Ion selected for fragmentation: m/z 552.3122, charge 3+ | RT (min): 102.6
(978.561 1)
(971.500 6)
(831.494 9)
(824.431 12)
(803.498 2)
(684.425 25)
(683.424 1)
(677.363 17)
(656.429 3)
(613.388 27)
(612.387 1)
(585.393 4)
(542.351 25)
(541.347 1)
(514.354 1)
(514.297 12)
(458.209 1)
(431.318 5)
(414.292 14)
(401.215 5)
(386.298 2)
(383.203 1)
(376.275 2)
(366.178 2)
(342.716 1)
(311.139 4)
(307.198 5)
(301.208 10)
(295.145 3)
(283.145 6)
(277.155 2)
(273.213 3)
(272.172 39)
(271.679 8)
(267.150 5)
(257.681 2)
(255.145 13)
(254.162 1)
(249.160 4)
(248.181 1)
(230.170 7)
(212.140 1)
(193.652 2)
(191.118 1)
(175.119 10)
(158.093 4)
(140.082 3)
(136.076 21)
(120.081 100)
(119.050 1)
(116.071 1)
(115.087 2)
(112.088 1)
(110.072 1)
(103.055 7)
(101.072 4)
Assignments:
ion	m/z
immonium F	120.081
y2	272.172
b4	613.388
b3	542.351
b5	684.425
immonium Y	136.076
y5	677.363
b2	414.292
y2-17	255.145
y6	824.431
y4	514.297
y1	175.119
b1	301.208
b6	831.494
intact tag	230.170
y7	971.500
internal FY-28	283.145
internal FF-28	267.150
y3	401.215
immonium Q	101.072
internal YL-28	249.160
y1-17	158.093
a4	585.393
internal FY	311.139
a5	656.429
internal FF	295.145
a1	273.213
a6	803.498
a2	386.298
internal YL	277.155
immonium R-17	112.088
b7	978.561
internal FFY	458.209
a3	514.354
y2-18	254.162
y3-18	383.203
Proposed sequence: [TMT6plex]-AIQAAFFYLEPR, probability 99%
Elemental formula: C77[13C]4H120N17[15N]O19
Calculated monoisotopic mass: 1653.9082 Da
Mass error: +4.0 ppm
Matched intensity: 89%
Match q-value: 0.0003
Stretches of unproven order: none

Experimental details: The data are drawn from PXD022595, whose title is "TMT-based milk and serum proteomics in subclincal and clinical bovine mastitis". The sample material stems from Bos taurus. Sample conditions: material: serum. The proteins underwent trypsin digestion. The experiment used Q Exactive as its mass spectrometer.